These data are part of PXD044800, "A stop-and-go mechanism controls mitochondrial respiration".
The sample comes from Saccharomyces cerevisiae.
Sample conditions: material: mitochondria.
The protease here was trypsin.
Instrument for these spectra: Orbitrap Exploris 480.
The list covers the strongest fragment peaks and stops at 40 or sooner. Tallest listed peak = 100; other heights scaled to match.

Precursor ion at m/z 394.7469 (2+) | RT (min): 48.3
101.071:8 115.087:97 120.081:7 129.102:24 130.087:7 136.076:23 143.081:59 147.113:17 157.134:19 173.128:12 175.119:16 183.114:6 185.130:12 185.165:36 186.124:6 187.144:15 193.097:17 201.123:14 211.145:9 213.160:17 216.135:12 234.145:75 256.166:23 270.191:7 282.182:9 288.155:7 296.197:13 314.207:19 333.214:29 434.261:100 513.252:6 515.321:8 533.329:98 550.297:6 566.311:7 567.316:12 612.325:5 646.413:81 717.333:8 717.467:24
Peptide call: AALVTVSK
Certainty: 99%
Chemical formula: C35H65N9O11; Explained intensity: 81%; From protein: Acyl-coenzyme A oxidase (POX1, P13711); Species: Saccharomyces cerevisiae; Stretches of unproven order: none
Explained peaks: 115.087 = a2, 129.102 = y1-H2O, 130.087 = y1-NH3, 143.081 = b2, 147.113 = y1, 157.134 = int(AL-CO), 173.128 = int(VT-CO), 183.114 = int(VT-H2O), 185.130 = int(AL), 185.165 = int(LV-CO), 201.123 = int(VT), 213.160 = int(LV), 216.135 = y2-H2O, 234.145 = y2, 256.166 = b3, 288.155 = int(TVS), 296.197 = int(LVT-H2O), 314.207 = int(LVT), 333.214 = y3, 434.261 = y4, 515.321 = y5-H2O, 533.329 = y5, 646.413 = y6